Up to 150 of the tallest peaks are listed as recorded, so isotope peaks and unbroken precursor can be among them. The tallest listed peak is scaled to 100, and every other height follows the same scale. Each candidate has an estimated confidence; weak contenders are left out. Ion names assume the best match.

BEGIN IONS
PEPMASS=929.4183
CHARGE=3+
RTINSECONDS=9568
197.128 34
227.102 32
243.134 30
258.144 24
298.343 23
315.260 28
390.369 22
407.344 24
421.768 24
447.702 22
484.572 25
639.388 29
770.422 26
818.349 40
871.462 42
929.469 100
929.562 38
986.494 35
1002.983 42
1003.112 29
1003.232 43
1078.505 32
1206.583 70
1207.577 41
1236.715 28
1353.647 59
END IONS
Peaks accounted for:
258.144,y2-H2O
639.388,y5
770.422,y6
871.462,y7
986.494,y8
1206.583,y10
1207.577,y10 iso1
1353.647,y11
ID: SGSQQM[+15.9949]STSGVFGYFGYDTMHLIEK [high, 90%]
Mods: oxidation on M6 | Chemical formula: C122H180N30O41S2 | Monoisotopic mass: 2785.2364 Da | Mass error: -1.2 ppm | Matched intensity: 35% | Bond coverage: 6 of 24 | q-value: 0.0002 | Protein: Anthranilate synthase component 1 (trpE, Q8KCH3) | Position in protein: 123-147 | Organism: Chlorobaculum tepidum | Residues whose order the peaks leave open: S1-Y14, G16-Y17, H21-K25

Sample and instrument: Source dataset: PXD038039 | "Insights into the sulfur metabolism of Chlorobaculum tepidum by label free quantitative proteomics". Organism of origin: Chlorobaculum tepidum TLS. Proteins were cut into peptides with trypsin. Fragmentation method: HCD.